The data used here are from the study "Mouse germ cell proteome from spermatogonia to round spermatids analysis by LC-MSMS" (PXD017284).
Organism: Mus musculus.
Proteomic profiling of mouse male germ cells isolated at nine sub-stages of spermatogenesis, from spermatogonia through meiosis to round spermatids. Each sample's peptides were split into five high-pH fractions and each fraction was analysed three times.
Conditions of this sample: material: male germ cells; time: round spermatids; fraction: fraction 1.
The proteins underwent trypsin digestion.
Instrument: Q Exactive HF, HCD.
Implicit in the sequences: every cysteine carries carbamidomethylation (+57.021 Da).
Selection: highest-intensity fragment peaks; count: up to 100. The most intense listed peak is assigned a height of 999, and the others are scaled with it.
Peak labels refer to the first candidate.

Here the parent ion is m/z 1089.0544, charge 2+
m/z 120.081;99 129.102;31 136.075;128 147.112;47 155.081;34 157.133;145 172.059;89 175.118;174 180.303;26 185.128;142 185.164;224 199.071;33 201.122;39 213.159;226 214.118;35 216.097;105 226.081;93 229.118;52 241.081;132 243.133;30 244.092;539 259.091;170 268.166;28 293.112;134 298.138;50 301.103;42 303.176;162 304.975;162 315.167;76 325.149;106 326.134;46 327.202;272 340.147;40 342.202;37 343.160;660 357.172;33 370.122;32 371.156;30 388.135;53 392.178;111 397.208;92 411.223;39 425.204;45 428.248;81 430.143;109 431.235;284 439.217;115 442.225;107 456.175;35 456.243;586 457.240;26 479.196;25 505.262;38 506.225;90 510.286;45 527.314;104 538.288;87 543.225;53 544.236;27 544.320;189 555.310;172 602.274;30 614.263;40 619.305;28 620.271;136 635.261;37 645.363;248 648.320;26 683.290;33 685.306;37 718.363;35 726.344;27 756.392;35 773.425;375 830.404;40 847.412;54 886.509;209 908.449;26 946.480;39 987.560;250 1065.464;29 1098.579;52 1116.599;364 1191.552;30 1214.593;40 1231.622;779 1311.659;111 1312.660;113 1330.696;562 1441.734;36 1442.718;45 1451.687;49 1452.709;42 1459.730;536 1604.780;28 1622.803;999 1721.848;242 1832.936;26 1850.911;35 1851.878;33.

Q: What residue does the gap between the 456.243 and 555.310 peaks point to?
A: It works out to 99.067, which fits valine (V) (residue mass 99.068).

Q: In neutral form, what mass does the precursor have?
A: 2176.094 Da; that is (m/z − 1.00728) times 2.

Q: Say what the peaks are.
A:
* 136.075 = imm(Y)
* 175.118 = y1
* 185.164 = a2
* 201.122 = EV-CO internal
* 213.159 = b2
* 214.118 = VN internal
* 216.097 = NE-CO internal
* 226.081 = NE-H2O internal
* 229.118 = EV internal
* 244.092 = NE internal
* 293.112 = YE internal
* 303.176 = y2
* 325.149 = VNE-H2O internal
* 327.202 = b3
* 343.160 = VNE internal
* 392.178 = EVY internal
* 428.248 = a4
* 431.235 = y3
* 439.217 = b4-NH3
* 442.225 = VNEV internal
* 456.243 = b4
* 506.225 = NEVY internal
* 527.314 = a5
* 538.288 = b5-NH3
* 544.320 = y4
* 555.310 = b5
* 645.363 = y5
* 718.363 = b6
* 756.392 = y6-NH3
* 773.425 = y6
* 847.412 = b7
* 886.509 = y7
* 946.480 = b8
* 987.560 = y8
* 1098.579 = y9-H2O
* 1116.599 = y9
* 1214.593 = y10-NH3
* 1231.622 = y10
* 1330.696 = y11
* 1441.734 = y12-H2O
* 1442.718 = y12-NH3
* 1459.730 = y12
* 1604.780 = y13-H2O
* 1622.803 = y13
* 1721.848 = y14
* 1850.911 = y15

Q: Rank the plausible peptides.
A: LVNEVYEVDETIQTLQQR (0.99)

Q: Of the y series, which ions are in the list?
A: y1, y2, y3, y4, y5, y6, y7, y8, y9, y10, y11, y12, y13, y14 and y15.

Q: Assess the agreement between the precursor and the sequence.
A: The calculated m/z equals 1089.0579; accordingly, the error equals -3.2 ppm.

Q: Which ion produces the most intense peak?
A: m/z 1622.803 is labelled y13, which refers to the last 13 residues (YEVDETIQTLQQR), charge 1+.